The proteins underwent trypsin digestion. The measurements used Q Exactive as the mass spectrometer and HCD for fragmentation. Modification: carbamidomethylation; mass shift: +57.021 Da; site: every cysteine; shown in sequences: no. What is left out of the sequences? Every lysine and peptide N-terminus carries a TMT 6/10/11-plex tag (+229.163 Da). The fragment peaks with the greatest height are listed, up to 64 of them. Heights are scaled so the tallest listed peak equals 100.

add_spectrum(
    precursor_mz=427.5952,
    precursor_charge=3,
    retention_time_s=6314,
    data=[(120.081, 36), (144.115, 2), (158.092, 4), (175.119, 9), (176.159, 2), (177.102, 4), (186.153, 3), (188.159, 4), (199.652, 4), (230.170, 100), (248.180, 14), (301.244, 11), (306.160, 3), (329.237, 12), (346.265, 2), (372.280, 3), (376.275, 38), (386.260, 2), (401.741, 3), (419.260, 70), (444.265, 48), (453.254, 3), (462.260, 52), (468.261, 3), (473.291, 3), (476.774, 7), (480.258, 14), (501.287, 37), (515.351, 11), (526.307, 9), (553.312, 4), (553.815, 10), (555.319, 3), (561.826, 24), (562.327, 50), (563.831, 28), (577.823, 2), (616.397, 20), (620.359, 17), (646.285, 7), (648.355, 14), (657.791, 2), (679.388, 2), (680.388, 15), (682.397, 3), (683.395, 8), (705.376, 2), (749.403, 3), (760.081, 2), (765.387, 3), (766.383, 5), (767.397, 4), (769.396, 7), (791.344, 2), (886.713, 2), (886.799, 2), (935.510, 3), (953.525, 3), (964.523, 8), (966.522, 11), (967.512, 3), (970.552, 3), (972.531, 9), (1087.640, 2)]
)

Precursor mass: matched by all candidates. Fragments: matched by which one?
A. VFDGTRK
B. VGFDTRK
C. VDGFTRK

It is C, VDGFTRK. The b and y ion matches total 6 for A, 7 for B and 9 for C.

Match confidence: 99%
Fragment assignments: Imm-F 120.081, intact tag 230.170, a1 301.244, b1 329.237, y1 376.275, y5^2 419.260, b2 444.265, b6^2 453.254, y6-NH3^2 468.261, a3 473.291, y6^2 476.774, b3 501.287, y2-NH3 515.351, y3-NH3 616.397, a4 620.359, b4 648.355, b5 749.403, y6-NH3 935.510